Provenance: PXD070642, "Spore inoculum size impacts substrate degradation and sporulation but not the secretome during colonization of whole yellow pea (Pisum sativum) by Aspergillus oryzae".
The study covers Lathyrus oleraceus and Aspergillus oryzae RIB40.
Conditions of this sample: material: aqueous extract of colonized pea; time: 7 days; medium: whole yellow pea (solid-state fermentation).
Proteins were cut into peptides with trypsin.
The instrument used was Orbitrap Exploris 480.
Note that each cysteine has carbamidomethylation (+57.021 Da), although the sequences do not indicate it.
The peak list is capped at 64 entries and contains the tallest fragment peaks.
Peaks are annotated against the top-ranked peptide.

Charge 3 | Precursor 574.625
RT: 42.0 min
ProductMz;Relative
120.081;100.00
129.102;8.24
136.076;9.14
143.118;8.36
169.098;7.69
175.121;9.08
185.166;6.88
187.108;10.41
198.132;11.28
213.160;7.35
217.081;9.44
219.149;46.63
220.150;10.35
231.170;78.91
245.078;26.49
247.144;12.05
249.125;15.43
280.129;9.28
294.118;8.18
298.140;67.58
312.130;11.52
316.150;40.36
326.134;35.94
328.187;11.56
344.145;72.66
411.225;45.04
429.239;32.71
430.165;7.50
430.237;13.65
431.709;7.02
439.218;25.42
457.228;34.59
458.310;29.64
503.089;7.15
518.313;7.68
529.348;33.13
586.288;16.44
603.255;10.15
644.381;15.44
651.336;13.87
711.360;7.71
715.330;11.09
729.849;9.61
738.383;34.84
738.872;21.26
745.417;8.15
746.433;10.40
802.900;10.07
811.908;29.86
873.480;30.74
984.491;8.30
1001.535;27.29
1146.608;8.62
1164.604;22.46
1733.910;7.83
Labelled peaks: 175.121 y1 +R, 458.310 y4 +GLI, 529.348 y5 +A, 644.381 y6 +D, 745.417 y7 +T, 873.480 y9 +GA, 1001.535 y10 +Q, 1164.604 y11 +Y, 651.336 y12++ +H, 811.908 y15++ +FSS, 247.144 b2 +VF, 1146.608 y11-H2O, 729.849 y14-NH3++, 802.900 y15-H2O++, 219.149 a2, 294.118 internal SSH-H2O, 312.130 internal SSH, 120.081 immonium F, 136.076 immonium Y, 220.150 a2 13C
Match: VFSSHYQGATDAGLIR (high, 99%)
PTMs: none; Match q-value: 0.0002; Species: Aspergillus oryzae; Precursor neutral mass: 1720.853 Da; Residues whose order the peaks leave open: G8-A9, G13-I15